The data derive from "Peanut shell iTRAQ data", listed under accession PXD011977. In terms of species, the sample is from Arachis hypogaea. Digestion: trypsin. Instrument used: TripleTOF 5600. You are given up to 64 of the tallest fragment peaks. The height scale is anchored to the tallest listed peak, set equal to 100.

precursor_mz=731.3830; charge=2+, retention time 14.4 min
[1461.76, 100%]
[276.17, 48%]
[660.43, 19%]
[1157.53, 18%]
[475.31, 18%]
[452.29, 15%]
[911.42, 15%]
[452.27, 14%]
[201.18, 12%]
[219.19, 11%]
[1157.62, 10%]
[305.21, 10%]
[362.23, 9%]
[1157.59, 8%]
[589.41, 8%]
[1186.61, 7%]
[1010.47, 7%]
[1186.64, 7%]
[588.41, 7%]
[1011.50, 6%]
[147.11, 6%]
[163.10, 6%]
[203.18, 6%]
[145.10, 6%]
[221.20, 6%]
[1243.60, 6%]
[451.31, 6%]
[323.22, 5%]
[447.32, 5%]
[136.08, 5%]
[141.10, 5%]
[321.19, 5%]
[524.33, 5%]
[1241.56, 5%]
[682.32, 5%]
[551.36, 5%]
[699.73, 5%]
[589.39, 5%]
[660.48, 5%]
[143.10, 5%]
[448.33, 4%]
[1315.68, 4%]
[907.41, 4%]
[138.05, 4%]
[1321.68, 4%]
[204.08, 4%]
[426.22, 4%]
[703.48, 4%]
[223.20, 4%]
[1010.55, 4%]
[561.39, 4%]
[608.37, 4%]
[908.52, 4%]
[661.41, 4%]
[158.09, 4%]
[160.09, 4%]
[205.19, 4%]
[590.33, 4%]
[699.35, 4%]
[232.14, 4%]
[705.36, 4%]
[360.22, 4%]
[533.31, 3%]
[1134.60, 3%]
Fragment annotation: y2 +TR (276.17); y6 (682.32); y8 +TQ (911.42); y9 +V (1010.47); b1 +[iTRAQ8plex]-F (452.29); b2 +V (551.36); b6 (908.52); b8 +YD (1186.61); y1-NH3 (158.09); parent (1461.76); Y immonium (136.08); intact tag (305.21)
Likeliest peptide: [iTRAQ8plex]-FVTQGAYDTR - 99%
Molecular formula: C58[13C]7H100N17[15N]O20
Monoisotopic mass: 1460.7566 Da
Mass error: -3.6 ppm
Intensity explained: 41%
Observed mass: 1460.751 Da